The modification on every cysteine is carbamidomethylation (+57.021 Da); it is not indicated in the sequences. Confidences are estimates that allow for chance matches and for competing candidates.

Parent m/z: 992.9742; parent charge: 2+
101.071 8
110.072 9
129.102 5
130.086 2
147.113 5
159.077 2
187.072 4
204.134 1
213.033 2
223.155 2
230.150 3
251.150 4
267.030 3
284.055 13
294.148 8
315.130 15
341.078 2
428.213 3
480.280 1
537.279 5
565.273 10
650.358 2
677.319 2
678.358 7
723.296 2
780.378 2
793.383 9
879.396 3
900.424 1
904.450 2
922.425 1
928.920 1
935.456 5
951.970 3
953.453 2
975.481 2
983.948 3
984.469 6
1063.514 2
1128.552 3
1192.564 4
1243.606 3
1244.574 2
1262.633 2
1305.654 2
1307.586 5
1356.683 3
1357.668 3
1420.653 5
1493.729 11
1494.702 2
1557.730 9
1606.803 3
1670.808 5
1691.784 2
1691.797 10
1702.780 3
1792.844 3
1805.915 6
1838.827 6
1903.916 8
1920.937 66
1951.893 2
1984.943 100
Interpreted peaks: y(1) 147.113, y(2) 294.148, y(6) 723.296, y(7) 879.396, y(9) 1063.514, y(10) 1192.564, y(11) 1307.586, y(13) 1557.730, y(14) 1670.808, y(16)++ 935.456, b(2) 187.072, b(3) 315.130, b(4) 428.213, b(5) 565.273, b(6) 678.358, b(7) 793.383, b(8) 922.425, b(11) 1262.633, b(15) 1691.797, b(16) 1838.827, y(1)-H2O 129.102, y(1)-NH3 130.086, y(2)-CH4SO 230.150, y(13)-CH4SO 1493.729, y(16)-CH4SO 1805.915, b(14)-NH3++ 780.378, a(2) 159.077, a(5) 537.279, a(6) 650.358, precursor-NH3++ 984.469, precursor 1984.943, Q immonium 101.071, H immonium 110.072
Top hit: DAQLHLDEAIRGQEDM(+15.99)K (0.99)
Elemental formula: C81H133N25O31S; Theoretical neutral mass: 1983.9320 Da; Explained intensity: 64%; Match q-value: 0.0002; Order taken from the database: A9-I10, G12-D15

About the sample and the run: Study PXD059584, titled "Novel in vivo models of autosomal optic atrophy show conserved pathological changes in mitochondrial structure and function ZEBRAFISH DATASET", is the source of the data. Origin (species): Danio rerio. The study tests how loss of Opa1, the gene behind autosomal optic atrophy, affects mitochondrial proteins in vivo, using zebrafish opa1 crispant larvae. Heads of opa1 crispant and buffer-injected control larvae at about 123 hours post fertilisation were compared by label-free proteomics. The sample: material: larval heads. The proteins were cleaved with trypsin. Which instrument? Q Exactive. The peak lists were processed by MaxQuant, which moves fragments of known charge to their 1+ m/z.